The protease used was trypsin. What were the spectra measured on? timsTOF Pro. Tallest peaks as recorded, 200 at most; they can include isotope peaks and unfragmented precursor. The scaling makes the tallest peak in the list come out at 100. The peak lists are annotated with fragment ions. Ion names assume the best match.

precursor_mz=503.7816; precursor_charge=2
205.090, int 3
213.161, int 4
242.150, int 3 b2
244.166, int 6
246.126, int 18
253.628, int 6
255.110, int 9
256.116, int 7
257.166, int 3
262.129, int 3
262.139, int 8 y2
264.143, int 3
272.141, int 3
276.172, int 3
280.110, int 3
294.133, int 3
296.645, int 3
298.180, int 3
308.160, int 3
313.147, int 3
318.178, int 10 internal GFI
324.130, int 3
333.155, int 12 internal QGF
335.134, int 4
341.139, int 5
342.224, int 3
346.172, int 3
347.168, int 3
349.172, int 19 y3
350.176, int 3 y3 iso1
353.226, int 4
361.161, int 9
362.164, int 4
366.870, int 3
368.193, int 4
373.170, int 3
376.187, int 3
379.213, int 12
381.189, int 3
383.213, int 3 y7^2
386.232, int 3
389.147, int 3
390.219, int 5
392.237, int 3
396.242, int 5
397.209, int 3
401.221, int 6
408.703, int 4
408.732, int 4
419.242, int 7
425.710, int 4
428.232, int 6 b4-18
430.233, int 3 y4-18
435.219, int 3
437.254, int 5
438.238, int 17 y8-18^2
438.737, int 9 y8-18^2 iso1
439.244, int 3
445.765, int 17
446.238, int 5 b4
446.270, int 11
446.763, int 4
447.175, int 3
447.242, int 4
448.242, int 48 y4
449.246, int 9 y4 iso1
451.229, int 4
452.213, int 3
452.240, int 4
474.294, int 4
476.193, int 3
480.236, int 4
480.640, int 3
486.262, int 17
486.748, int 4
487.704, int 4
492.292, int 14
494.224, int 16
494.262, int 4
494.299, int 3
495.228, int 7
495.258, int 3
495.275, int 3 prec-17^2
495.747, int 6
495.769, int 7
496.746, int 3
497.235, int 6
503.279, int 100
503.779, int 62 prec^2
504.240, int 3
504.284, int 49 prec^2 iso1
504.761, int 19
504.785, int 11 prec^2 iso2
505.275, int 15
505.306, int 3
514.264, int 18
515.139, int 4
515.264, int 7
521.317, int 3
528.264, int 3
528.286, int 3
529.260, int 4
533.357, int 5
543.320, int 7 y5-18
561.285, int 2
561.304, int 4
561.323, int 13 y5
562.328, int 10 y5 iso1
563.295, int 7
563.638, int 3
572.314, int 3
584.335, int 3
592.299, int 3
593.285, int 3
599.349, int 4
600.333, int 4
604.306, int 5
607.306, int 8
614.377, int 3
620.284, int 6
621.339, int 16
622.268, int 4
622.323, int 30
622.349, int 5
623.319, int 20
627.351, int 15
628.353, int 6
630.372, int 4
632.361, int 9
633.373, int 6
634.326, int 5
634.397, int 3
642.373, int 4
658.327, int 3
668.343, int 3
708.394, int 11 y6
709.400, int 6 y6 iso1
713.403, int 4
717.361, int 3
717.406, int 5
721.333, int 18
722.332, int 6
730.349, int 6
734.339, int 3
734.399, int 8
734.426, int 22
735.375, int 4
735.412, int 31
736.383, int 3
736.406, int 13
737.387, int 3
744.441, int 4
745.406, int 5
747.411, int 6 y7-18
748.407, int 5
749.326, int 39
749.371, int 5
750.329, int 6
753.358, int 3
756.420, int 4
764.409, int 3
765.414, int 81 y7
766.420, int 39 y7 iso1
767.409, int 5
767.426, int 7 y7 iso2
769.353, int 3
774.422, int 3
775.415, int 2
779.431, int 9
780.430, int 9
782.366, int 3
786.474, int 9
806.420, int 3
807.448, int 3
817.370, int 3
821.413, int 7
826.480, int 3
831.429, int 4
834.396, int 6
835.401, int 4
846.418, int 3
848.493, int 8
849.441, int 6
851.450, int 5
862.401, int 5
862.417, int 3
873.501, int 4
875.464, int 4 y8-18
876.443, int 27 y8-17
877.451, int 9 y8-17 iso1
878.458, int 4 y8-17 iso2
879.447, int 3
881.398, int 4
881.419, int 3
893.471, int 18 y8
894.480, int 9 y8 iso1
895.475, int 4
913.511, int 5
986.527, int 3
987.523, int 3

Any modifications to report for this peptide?
No, none.

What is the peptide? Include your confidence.
LQGFIVSDK
Confidence: almost certain, 99%
Alternatives: none close

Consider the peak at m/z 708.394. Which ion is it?
mz=708.394; ion=y6; description=the last 6 residues (FIVSDK), charge 1+

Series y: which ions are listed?
y2, y3, y4, y5, y6, y7 and y8.

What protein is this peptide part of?
15-oxoprostaglandin 13-reductase (EDS130_LOCUS12072, A0A814CU47, Adineta ricciae), residues 284 to 292.